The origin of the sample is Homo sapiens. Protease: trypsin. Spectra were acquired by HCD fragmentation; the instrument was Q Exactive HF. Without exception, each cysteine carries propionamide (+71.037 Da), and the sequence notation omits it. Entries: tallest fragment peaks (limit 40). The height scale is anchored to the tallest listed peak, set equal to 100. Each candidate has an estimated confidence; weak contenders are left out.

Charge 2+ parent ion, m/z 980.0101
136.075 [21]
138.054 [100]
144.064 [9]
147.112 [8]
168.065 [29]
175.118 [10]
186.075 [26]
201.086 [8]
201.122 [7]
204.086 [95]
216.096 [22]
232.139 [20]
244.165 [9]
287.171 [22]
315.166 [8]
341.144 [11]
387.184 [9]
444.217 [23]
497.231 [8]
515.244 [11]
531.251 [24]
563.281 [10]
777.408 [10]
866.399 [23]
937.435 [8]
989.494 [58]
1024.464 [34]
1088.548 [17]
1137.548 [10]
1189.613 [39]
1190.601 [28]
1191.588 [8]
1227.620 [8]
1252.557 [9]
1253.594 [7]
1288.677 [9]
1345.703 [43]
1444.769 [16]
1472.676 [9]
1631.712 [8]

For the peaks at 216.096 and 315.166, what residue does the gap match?
The difference is 99.070, which corresponds to valine (V), residue mass 99.068.

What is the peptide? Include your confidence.
SAGVAEVGVTVPDTITEWK
Confidence: high

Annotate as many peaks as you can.
m/z 147.112: y1
m/z 563.281: y4
m/z 777.408: y6
m/z 989.494: y8
m/z 1088.548: y9
m/z 1189.613: y10
m/z 1288.677: y11
m/z 1345.703: y12
m/z 1444.769: y13
m/z 216.096: b3
m/z 315.166: b4
m/z 515.244: b6
m/z 444.217: y3-H2O
m/z 497.231: b6-H2O
m/z 287.171: a4

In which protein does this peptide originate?
Alpha-2-macroglobulin (A2M, P01023), residues 748 to 766.

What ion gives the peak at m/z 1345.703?
m/z 1345.703 is labelled y12, which refers to the last 12 residues (GVTVPDTITEWK), charge 1+.

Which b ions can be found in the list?
b3, b4 and b6.